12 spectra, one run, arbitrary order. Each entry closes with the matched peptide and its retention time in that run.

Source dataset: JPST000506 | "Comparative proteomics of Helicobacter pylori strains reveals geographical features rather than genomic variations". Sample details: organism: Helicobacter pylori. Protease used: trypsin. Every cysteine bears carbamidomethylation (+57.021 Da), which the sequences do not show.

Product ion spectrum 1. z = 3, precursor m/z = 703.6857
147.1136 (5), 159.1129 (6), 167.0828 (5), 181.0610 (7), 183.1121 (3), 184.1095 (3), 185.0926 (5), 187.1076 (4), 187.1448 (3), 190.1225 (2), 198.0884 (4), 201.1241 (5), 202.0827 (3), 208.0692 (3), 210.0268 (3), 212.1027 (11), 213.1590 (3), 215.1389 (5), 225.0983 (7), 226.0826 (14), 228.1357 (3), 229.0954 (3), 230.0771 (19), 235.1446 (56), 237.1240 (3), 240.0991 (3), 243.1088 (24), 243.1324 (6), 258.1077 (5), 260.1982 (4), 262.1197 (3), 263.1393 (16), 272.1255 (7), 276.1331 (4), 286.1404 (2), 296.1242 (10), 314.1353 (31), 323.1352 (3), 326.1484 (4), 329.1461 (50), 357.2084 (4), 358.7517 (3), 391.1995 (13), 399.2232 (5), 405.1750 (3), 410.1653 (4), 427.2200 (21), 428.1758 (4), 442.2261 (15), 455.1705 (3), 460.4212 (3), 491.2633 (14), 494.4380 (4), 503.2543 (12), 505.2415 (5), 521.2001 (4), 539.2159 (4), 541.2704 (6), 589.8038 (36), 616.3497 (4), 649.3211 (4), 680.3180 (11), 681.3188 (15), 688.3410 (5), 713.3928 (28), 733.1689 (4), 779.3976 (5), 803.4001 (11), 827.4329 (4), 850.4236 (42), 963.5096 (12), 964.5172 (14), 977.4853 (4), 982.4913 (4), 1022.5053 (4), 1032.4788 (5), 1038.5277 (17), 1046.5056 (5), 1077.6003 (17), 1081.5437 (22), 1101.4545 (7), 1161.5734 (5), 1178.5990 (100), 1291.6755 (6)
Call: YVQNPSELPPENHIACIK (prob. 99%)
Fragment matches:
| m/z | ion |
|---|---|
| 147.11 | y1+ |
| 235.14 | a2+ |
| 260.20 | y2+ |
| 263.14 | b2+ |
| 296.12 | int. PSE-H2O |
| 314.14 | int. PSE |
| 391.20 | b3+ |
| 427.22 | int. PSEL |
| 428.18 | int. NPSE |
| 491.26 | y4+ |
| 505.24 | b4+ |
| 541.27 | y9++ |
| 589.80 | y10++ |
| 688.34 | int. PPENHI |
| 1081.54 | y9+ |
| 1161.57 | y10-NH3+ |
| 1178.60 | y10+ |
| 1291.68 | y11+ |
Likely interfering peptide: NDVLIGISTSGNSK [z=2] - b2+ 230.08, b3+ 329.15, y7+ 680.32, y9+ 850.42, y10+ 963.51
RT (min): 104.1

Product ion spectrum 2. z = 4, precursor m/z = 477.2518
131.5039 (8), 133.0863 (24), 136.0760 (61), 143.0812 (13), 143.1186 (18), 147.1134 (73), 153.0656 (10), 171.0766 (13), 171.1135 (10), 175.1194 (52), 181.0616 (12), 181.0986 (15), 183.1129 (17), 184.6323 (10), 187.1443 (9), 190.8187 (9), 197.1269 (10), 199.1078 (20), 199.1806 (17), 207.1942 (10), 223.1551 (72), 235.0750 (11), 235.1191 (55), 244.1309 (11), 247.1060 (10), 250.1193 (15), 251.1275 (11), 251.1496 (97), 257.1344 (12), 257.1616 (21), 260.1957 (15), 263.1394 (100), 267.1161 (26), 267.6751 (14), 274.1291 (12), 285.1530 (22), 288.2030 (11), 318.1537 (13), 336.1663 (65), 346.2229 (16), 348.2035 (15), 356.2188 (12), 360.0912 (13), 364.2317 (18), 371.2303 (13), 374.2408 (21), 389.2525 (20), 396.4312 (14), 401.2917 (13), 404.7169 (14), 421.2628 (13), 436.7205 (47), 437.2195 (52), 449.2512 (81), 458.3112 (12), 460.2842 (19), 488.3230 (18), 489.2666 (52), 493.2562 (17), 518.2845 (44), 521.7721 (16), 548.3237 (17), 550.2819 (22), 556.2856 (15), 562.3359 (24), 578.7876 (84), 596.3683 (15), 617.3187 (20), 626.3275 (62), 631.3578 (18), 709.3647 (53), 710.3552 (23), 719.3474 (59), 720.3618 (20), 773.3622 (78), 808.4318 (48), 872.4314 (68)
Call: TPHIISTGGGIVM[Oxidation]HDNLK (prob. 99%)
Fragment matches:
| m/z | ion |
|---|---|
| 147.11 | y1+ |
| 171.11 | a2+ |
| 181.10 | b2-H2O+ |
| 199.11 | b2+ |
| 223.16 | int. HI-CO |
| 235.12 | int. PH |
| 251.15 | int. HI |
| 260.20 | y2+ |
| 318.15 | b3-H2O+ |
| 336.17 | b3+ |
| 348.20 | int. PHI |
| 364.23 | int. HII |
| 374.24 | y3+ |
| 404.72 | y7-CH4SO++ |
| 436.72 | y7++ |
| 437.22 | y7++ 13C |
| 449.25 | b4+ |
| 489.27 | y4+ |
| 493.26 | y8++ |
| 518.28 | y10-CH4SO++ |
| 521.77 | y9++ |
| 548.32 | int. PHIIS |
| 550.28 | y10++ |
| 562.34 | b5+ |
| 578.79 | y11++ |
| 626.33 | y5+ |
| 631.36 | b6-H2O+ |
| 709.36 | b14++ |
| 773.36 | y6+ |
| 808.43 | y7-CH4SO+ |
| 872.43 | y7+ |
RT (min): 70.2

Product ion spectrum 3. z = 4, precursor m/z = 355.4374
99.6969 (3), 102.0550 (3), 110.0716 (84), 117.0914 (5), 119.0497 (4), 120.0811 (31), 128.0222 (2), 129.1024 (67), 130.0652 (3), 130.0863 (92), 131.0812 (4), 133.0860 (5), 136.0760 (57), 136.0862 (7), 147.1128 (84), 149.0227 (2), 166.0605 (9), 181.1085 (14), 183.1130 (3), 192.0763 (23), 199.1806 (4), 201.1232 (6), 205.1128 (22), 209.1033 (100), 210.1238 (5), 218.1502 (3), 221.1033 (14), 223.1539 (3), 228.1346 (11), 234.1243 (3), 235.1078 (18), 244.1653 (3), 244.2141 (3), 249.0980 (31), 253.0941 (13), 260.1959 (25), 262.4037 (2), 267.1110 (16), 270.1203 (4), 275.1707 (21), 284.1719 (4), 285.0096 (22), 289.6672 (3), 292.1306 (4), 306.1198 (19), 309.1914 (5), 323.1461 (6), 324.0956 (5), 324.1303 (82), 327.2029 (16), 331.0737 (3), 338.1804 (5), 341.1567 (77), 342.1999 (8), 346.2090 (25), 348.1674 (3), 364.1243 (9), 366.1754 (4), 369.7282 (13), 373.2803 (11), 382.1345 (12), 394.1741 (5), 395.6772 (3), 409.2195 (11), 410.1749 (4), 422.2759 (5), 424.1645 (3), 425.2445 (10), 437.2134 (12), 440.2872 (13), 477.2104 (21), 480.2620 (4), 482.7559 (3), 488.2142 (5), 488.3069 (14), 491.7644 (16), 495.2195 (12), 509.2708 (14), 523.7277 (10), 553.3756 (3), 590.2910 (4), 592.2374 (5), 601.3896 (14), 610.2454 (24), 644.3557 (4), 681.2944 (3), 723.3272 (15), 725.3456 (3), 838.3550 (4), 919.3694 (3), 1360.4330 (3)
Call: AHDIDEHIDLIK (prob. 99%)
Fragment matches:
| m/z | ion |
|---|---|
| 102.06 | immonium E |
| 110.07 | immonium H |
| 129.10 | y1-H2O+ |
| 130.09 | y1-NH3+ |
| 147.11 | y1+ |
| 181.11 | a2+ |
| 209.10 | b2+ |
| 253.09 | int. HD |
| 260.20 | y2+ |
| 306.12 | b3-H2O+ |
| 324.13 | b3+ |
| 342.20 | int. IDL |
| 364.12 | int. DEH-H2O |
| 366.18 | int. HDI |
| 369.73 | y6++ |
| 373.28 | y3+ |
| 382.13 | int. DEH |
| 409.22 | a4+ |
| 425.24 | y7-H2O++ |
| 437.21 | b4+ |
| 482.76 | y8-H2O++ |
| 488.31 | y4+ |
| 491.76 | y8++ |
| 495.22 | int. IDEH |
| 523.73 | b9++ |
| 601.39 | y5+ |
RT (min): 84.1

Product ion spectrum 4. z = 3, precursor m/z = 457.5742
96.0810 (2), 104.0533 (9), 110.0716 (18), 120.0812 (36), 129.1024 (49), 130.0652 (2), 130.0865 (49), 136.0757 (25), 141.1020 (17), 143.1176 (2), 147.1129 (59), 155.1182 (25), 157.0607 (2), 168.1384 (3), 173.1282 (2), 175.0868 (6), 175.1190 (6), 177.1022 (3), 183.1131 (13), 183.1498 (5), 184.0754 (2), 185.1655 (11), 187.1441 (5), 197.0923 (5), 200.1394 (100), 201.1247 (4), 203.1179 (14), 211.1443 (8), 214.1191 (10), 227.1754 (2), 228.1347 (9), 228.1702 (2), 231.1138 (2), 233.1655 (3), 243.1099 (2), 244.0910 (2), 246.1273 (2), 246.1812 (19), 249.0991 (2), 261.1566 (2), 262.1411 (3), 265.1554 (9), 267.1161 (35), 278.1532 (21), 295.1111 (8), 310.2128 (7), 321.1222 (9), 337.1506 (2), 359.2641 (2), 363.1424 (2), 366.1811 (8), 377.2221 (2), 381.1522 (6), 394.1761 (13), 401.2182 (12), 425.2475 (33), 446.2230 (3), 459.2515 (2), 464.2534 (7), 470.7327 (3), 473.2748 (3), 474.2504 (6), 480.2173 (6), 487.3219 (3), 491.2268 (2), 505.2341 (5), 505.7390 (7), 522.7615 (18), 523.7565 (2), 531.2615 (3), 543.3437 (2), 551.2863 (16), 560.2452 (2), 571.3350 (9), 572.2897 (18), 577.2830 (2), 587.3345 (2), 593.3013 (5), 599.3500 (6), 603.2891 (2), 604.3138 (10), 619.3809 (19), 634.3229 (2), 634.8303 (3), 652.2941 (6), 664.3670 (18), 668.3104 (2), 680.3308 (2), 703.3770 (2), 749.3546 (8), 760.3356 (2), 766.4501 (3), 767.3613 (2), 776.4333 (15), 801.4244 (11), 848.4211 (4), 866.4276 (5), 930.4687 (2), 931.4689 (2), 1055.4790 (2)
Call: NIVNEHLSSVMK (prob. 99%)
Fragment matches:
| m/z | ion |
|---|---|
| 104.05 | immonium M |
| 110.07 | immonium H |
| 129.10 | y1-H2O+ |
| 130.09 | y1-NH3+ |
| 147.11 | y1+ |
| 200.14 | a2+ |
| 228.13 | b2+ |
| 278.15 | y2+ |
| 363.14 | int. NEH-H2O |
| 377.22 | y3+ |
| 381.15 | int. NEH |
| 401.22 | y7++ |
| 464.25 | y4+ |
| 480.22 | int. VNEH |
| 522.76 | y9++ |
| 551.29 | y5+ |
| 572.29 | y10++ |
| 664.37 | y6+ |
| 801.42 | y7+ |
| 930.47 | y8+ |
| 931.47 | y8+ 13C |
RT (min): 97.7

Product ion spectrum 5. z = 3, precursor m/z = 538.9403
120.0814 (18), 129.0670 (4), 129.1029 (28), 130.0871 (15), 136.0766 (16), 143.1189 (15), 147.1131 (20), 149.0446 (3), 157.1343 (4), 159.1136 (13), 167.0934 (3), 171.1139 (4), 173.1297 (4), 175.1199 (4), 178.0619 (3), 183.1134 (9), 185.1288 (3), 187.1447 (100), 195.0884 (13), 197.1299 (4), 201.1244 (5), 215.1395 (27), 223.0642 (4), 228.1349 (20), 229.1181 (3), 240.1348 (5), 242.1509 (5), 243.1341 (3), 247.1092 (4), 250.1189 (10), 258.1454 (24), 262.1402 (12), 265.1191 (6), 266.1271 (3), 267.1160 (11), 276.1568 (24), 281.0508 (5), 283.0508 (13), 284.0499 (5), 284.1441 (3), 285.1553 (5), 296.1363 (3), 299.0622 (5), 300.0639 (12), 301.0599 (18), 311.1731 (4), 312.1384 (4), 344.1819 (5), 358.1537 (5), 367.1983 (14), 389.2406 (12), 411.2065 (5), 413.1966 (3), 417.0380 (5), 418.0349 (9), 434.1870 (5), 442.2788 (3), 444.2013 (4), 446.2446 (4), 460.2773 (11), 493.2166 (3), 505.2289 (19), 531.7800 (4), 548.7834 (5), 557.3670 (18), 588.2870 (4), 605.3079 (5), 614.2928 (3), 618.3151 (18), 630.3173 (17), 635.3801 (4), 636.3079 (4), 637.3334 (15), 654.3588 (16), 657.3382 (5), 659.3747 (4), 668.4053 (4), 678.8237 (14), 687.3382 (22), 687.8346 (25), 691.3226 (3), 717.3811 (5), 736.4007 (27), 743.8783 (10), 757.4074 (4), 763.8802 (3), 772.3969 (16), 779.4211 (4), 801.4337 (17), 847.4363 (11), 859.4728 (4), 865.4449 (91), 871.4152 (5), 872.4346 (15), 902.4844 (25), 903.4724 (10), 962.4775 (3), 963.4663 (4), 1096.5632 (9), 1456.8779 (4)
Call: AGLNYGHTFGHAIEK (prob. 99%)
Fragment matches:
| m/z | ion |
|---|---|
| 120.08 | immonium F |
| 129.07 | b2+ |
| 129.10 | y1-H2O+ |
| 130.09 | y1-NH3+ |
| 136.08 | immonium Y |
| 147.11 | y1+ |
| 242.15 | b3+ |
| 258.15 | y2-H2O+ |
| 266.13 | int. GHA |
| 276.16 | y2+ |
| 285.16 | int. GLN |
| 296.14 | int. GHT |
| 358.15 | int. YGH |
| 389.24 | y3+ |
| 413.20 | int. FGHA |
| 460.28 | y4+ |
| 548.78 | y10++ |
| 630.32 | y11++ |
| 637.33 | y6-NH3+ |
| 654.36 | y6+ |
| 678.82 | y12-NH3++ |
| 687.34 | y12++ |
| 687.83 | y12++ 13C |
| 743.88 | y13++ |
| 763.88 | y14-NH3++ |
| 772.40 | y14++ |
| 801.43 | y7+ |
| 902.48 | y8+ |
| 1096.56 | y10+ |
RT (min): 60.2

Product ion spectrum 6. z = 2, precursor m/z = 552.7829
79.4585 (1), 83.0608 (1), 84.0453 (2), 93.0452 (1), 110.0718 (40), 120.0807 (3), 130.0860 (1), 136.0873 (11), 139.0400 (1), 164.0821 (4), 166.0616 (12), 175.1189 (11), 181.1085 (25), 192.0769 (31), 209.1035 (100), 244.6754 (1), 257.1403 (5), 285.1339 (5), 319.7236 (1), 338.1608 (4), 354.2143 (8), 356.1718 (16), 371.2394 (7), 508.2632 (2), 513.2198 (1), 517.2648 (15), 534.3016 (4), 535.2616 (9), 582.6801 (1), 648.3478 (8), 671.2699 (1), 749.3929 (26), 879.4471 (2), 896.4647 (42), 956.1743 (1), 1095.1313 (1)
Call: AHFTNYPVR (prob. 99%)
Fragment matches:
| m/z | ion |
|---|---|
| 110.07 | immonium H |
| 120.08 | immonium F |
| 175.12 | y1+ |
| 181.11 | a2+ |
| 209.10 | b2+ |
| 257.14 | int. HF-CO |
| 285.13 | int. HF |
| 338.16 | b3-H2O+ |
| 354.21 | y3-NH3+ |
| 356.17 | b3+ |
| 371.24 | y3+ |
| 508.26 | y8-H2O++ |
| 517.26 | y8++ |
| 534.30 | y4+ |
| 648.35 | y5+ |
| 749.39 | y6+ |
| 879.45 | y7-NH3+ |
| 896.46 | y7+ |
RT (min): 5.2

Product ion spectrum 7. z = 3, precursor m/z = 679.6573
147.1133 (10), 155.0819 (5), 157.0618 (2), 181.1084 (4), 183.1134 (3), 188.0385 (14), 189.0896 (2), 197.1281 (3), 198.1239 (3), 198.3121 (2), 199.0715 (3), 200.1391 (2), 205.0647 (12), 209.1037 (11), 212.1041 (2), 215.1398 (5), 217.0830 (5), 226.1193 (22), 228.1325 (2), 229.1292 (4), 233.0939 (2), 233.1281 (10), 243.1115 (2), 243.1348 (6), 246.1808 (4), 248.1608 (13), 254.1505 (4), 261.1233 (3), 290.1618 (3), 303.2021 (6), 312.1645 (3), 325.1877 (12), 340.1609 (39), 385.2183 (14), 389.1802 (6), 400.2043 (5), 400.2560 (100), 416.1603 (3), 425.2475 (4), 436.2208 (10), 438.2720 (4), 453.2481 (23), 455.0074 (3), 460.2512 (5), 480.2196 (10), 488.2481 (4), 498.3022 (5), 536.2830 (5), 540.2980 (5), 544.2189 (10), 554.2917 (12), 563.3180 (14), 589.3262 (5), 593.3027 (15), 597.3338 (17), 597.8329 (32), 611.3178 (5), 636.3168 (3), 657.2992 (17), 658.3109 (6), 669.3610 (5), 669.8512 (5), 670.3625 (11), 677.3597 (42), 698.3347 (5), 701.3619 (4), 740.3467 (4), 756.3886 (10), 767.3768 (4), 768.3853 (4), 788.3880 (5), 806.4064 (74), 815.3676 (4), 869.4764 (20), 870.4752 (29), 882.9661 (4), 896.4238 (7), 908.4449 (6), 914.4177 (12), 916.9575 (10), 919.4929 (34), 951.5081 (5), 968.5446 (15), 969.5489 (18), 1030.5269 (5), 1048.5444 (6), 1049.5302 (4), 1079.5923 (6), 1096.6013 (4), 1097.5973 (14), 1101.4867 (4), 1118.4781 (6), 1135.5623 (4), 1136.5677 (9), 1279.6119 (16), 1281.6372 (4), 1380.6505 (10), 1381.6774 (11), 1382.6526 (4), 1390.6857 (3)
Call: GM[Oxidation]PGGQITGSSEIENYPGVK (prob. 99%)
Fragment matches:
| m/z | ion |
|---|---|
| 147.11 | y1+ |
| 155.08 | int. PG |
| 197.13 | int. IT-H2O |
| 199.07 | int. SE-H2O |
| 205.06 | b2+ |
| 212.10 | int. PGG |
| 215.14 | int. IT |
| 217.08 | int. SE |
| 243.13 | int. EI |
| 246.18 | y2+ |
| 254.15 | int. PGV |
| 303.20 | y3+ |
| 340.16 | int. PGGQ |
| 400.26 | y4+ |
| 416.16 | b5+ |
| 453.25 | int. PGGQI |
| 460.25 | y8++ |
| 480.22 | b6-CH4SO+ |
| 544.22 | b6+ |
| 554.29 | int. PGGQIT |
| 563.32 | y5+ |
| 593.30 | b7-CH4SO+ |
| 657.30 | b7+ |
| 677.36 | y6+ |
| 740.35 | b8-H2O+ |
| 788.39 | y7-H2O+ |
| 806.41 | y7+ |
| 815.37 | b9+ |
| 908.44 | y18-NH3++ |
| 916.96 | y18++ |
| 919.49 | y8+ |
| 1030.53 | y9-H2O+ |
| 1048.54 | y9+ |
| 1118.48 | b12+ |
| 1135.56 | y10+ |
| 1279.61 | y12+ |
| 1380.65 | y13+ |
Likely interfering peptide: YPQVLEEIHTK [z=2] - y2+ 248.16, b2+ 261.12, y3+ 385.22, b3+ 389.18, b4+ 488.25, y4+ 498.30, y6+ 756.39, y7+ 869.48, y8+ 968.54, y9+ 1096.60
RT (min): 112.5

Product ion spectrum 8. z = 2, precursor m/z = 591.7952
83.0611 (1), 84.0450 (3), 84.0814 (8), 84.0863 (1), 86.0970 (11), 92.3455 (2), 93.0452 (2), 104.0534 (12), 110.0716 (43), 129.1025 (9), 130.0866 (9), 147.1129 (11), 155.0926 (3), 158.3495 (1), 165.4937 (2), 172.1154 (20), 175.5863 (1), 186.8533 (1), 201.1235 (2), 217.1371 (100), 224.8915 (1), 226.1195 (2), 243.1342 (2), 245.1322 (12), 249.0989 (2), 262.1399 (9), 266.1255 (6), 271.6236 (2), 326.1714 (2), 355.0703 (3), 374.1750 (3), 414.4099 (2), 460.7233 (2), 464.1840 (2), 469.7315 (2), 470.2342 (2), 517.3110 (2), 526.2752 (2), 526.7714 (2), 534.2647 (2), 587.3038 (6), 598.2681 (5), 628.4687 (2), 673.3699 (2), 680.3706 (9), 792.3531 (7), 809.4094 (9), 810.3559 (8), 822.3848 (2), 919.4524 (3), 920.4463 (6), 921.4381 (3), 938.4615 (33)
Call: MIEEYRVDK (prob. 99%)
Fragment matches:
| m/z | ion |
|---|---|
| 84.05 | immonium E-H2O |
| 84.08 | immonium K-NH3 |
| 86.10 | immonium L/I |
| 104.05 | immonium M |
| 129.10 | y1-H2O+ |
| 130.09 | y1-NH3+ |
| 147.11 | y1+ |
| 217.14 | a2+ |
| 243.13 | int. IE |
| 245.13 | b2+ |
| 262.14 | y2+ |
| 374.18 | b3+ |
| 460.72 | y7-H2O++ |
| 469.73 | y7++ |
| 470.23 | y7++ 13C |
| 517.31 | y4+ |
| 526.28 | y8++ |
| 534.26 | int. YRVD |
| 680.37 | y5+ |
| 809.41 | y6+ |
| 822.38 | b6+ |
| 920.45 | y7-H2O+ |
| 921.44 | b7+ |
| 938.46 | y7+ |
RT (min): 16.6

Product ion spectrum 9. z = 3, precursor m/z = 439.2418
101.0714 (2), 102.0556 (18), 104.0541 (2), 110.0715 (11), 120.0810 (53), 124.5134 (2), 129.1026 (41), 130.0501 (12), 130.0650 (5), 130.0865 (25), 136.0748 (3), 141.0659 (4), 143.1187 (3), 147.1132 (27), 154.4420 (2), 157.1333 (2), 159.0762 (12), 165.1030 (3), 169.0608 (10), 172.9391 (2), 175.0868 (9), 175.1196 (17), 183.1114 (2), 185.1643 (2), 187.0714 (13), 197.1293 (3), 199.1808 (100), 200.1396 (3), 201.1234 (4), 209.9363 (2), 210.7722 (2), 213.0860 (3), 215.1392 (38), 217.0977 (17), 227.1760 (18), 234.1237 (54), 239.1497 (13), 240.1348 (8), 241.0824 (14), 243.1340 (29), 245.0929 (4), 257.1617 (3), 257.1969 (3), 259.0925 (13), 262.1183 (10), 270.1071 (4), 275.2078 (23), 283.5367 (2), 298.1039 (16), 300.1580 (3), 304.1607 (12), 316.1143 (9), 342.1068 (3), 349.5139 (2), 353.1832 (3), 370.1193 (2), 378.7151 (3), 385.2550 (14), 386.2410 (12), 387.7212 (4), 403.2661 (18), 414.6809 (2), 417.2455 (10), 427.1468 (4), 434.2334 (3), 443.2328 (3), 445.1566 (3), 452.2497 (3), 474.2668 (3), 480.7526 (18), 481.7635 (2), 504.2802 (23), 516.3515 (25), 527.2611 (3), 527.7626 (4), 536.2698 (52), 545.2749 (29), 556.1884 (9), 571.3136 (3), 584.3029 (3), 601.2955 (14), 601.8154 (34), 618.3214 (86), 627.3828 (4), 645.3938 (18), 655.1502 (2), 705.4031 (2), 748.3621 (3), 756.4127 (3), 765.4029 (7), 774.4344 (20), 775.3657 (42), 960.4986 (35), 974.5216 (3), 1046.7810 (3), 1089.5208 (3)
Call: ILEGEEEIQKK (prob. 99%)
Fragment matches:
| m/z | ion |
|---|---|
| 101.07 | immonium Q |
| 102.06 | immonium E |
| 129.10 | y1-H2O+ |
| 130.09 | y1-NH3+ |
| 147.11 | y1+ |
| 199.18 | a2+ |
| 227.18 | b2+ |
| 257.20 | y2-H2O+ |
| 275.21 | y2+ |
| 298.10 | int. EGE-H2O |
| 300.16 | int. LEG |
| 316.11 | int. EGE |
| 378.72 | y6-H2O++ |
| 385.26 | y3-H2O+ |
| 386.24 | y3-NH3+ |
| 387.72 | y6++ |
| 403.27 | y3+ |
| 443.23 | y7-H2O++ |
| 445.16 | int. EGEE |
| 480.75 | y8++ |
| 516.35 | y4+ |
| 536.27 | y9-H2O++ |
| 545.27 | y9++ |
| 601.82 | y10++ |
| 627.38 | y5-H2O+ |
| 645.39 | y5+ |
| 774.43 | y6+ |
| 960.50 | y8+ |
RT (min): 9.3

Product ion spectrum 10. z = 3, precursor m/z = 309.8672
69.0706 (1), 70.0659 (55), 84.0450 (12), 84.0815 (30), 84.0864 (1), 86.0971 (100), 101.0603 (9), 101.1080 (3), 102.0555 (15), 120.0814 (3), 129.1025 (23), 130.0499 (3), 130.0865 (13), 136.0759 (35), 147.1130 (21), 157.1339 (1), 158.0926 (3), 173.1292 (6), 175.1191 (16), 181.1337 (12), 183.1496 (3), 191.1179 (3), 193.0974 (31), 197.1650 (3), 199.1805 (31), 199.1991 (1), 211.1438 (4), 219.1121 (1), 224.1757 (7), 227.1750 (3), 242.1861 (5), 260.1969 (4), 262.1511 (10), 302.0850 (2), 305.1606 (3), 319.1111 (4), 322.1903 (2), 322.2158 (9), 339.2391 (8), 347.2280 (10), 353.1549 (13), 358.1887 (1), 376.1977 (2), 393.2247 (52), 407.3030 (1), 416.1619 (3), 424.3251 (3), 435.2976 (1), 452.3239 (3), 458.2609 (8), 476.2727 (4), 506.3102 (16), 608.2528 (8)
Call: KLPLESLK (prob. 99%)
Fragment matches:
| m/z | ion |
|---|---|
| 70.07 | immonium P |
| 84.05 | immonium E-H2O |
| 84.08 | immonium K-NH3 |
| 86.10 | immonium L/I |
| 101.11 | a1+ |
| 102.06 | immonium E |
| 129.10 | y1-H2O+ |
| 130.09 | y1-NH3+ |
| 147.11 | y1+ |
| 183.15 | int. LP-CO |
| 211.14 | int. LP |
| 224.18 | b2-H2O+ |
| 242.19 | b2+ |
| 260.20 | y2+ |
| 322.22 | b3-NH3+ |
| 339.24 | b3+ |
| 347.23 | y3+ |
| 424.33 | a4+ |
| 435.30 | b4-NH3+ |
| 452.32 | b4+ |
| 458.26 | y4-H2O+ |
| 476.27 | y4+ |
RT (min): 52.0

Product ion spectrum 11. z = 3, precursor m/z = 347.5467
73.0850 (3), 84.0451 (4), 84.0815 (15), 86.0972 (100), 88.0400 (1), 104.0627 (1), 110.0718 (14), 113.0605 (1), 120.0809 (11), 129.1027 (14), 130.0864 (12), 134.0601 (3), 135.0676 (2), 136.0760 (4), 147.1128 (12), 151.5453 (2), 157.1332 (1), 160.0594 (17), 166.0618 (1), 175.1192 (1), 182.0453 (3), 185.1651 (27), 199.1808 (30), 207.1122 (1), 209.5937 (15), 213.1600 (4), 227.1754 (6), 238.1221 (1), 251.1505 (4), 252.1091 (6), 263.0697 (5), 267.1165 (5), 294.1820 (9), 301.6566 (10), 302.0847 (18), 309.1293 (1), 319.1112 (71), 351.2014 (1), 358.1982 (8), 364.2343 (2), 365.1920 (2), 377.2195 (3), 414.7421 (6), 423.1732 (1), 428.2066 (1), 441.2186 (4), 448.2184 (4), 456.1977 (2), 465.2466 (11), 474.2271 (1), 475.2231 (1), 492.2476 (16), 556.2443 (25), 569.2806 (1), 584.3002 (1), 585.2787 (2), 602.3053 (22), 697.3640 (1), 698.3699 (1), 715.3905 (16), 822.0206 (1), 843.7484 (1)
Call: VIIIHNGFK (prob. 99%)
Fragment matches:
| m/z | ion |
|---|---|
| 84.08 | immonium K-NH3 |
| 86.10 | immonium L/I |
| 110.07 | immonium H |
| 120.08 | immonium F |
| 129.10 | y1-H2O+ |
| 130.09 | y1-NH3+ |
| 147.11 | y1+ |
| 185.17 | a2+ |
| 199.18 | int. II-CO |
| 213.16 | b2+ |
| 227.18 | int. II |
| 251.15 | int. IH |
| 252.11 | int. HN |
| 294.18 | y2+ |
| 301.66 | y5++ |
| 309.13 | int. HNG |
| 351.20 | y3+ |
| 358.20 | y6++ |
| 364.23 | int. IIH |
| 365.19 | int. IHN |
| 414.74 | y7++ |
| 448.22 | y4-NH3+ |
| 456.20 | int. HNGF |
| 465.25 | y4+ |
| 585.28 | y5-NH3+ |
| 602.31 | y5+ |
| 698.37 | y6-NH3+ |
| 715.39 | y6+ |
RT (min): 54.0

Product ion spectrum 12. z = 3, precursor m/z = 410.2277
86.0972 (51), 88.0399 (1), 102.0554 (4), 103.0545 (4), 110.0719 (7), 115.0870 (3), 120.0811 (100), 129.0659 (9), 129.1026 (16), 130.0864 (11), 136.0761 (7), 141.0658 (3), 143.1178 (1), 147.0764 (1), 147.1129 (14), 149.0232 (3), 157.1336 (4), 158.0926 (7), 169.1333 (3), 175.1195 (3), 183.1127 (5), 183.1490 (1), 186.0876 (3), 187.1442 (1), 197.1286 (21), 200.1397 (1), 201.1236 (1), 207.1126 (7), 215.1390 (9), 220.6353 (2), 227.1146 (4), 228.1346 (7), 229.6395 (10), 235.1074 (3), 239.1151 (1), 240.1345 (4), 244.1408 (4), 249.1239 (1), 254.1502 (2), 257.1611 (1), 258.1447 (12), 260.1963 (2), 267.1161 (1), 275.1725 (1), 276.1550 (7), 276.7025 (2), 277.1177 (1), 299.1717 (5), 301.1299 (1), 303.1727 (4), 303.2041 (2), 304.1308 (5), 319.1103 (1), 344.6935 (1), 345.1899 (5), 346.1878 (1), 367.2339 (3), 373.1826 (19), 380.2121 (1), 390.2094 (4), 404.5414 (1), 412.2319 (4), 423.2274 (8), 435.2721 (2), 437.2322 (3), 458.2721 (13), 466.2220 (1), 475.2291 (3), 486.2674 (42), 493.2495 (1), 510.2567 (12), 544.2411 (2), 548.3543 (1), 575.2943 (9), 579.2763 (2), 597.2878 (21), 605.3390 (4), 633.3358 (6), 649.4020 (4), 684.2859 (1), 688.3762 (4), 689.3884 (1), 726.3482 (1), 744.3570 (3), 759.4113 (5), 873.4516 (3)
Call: EILNALYHQK (prob. 99%)
Fragment matches:
| m/z | ion |
|---|---|
| 86.10 | immonium L/I |
| 102.06 | a1+ |
| 110.07 | immonium H |
| 129.10 | y1-H2O+ |
| 130.09 | y1-NH3+ |
| 136.08 | immonium Y |
| 147.11 | y1+ |
| 215.14 | a2+ |
| 257.16 | y2-H2O+ |
| 258.14 | y2-NH3+ |
| 275.17 | y2+ |
| 299.17 | int. LNA |
| 344.69 | y5++ |
| 380.21 | y6++ |
| 412.23 | y3+ |
| 437.23 | y7++ |
| 575.29 | y4+ |
| 688.38 | y5+ |
| 759.41 | y6+ |
| 873.45 | y7+ |
RT (min): 88.5